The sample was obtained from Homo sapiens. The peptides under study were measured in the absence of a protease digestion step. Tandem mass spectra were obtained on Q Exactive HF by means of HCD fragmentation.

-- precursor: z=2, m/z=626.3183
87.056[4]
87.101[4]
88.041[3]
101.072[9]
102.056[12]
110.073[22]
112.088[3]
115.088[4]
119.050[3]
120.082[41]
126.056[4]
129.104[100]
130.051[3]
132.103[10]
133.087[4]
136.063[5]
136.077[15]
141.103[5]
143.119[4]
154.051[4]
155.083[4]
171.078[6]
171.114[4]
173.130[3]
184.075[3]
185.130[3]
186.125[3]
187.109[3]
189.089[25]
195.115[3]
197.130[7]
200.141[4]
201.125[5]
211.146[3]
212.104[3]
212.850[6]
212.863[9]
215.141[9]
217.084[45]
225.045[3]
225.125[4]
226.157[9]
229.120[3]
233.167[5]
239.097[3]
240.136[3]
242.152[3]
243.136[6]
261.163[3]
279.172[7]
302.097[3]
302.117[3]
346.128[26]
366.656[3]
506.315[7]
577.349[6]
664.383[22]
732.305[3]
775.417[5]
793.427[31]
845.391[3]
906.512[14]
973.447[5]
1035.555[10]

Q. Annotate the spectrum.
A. 102.056 E immonium | 112.088 R-NH3 immonium | 120.082 F immonium | 132.103 y1 | 185.130 y2-H2O | 189.089 a2 | 215.141 internal EI-CO | 217.084 b2 | 225.125 internal EI-H2O | 243.136 internal EI | 346.128 b3 | 506.315 y4 | 577.349 y5 | 664.383 y6 | 775.417 y7-H2O | 793.427 y7 | 906.512 y8 | 1035.555 y9

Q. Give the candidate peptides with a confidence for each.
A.
  SEEIESAFRAL (prob. 99%)

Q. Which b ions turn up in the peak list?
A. b2 and b3.